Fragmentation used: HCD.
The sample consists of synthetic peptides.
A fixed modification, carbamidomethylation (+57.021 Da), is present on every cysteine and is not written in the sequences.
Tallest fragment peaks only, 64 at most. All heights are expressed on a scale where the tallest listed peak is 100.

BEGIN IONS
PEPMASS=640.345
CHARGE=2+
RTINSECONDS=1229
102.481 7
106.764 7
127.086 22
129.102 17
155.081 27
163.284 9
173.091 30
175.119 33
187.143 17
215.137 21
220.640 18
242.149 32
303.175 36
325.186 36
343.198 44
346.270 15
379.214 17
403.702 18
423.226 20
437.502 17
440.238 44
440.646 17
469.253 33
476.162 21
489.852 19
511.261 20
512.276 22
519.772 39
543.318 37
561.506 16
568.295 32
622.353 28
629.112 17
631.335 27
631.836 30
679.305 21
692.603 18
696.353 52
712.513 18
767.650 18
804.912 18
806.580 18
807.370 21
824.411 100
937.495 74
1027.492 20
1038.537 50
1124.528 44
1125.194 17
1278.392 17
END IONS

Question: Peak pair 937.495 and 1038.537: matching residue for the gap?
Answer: A difference of 101.042 is observed; it matches threonine (T), residue mass 101.048.

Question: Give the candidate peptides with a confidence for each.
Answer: AGLTLQQQHQR
How sure: 99%
Runners-up: nothing close

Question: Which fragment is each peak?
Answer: 175.119 y1+, 303.175 y2+, 440.238 y3+, 568.295 y4+, 696.353 y5+, 824.411 y6+, 937.495 y7+, 469.253 y7++, 1038.537 y8+, 519.772 y8++, 242.149 b3+, 343.198 b4+, 511.261 y8-NH3++, 325.186 b4-H2O+, 631.335 prec-H2O++, 631.836 prec-NH3++, 187.143 int LT-CO, 215.137 int LT

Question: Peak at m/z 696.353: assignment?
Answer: m/z 696.353 is labelled y5+, which refers to the last 5 residues (QQHQR), charge 1+.

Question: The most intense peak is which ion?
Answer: What appears at m/z 824.411 is y6+, namely the last 6 residues (QQQHQR), charge 1+.

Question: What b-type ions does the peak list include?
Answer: b3 and b4.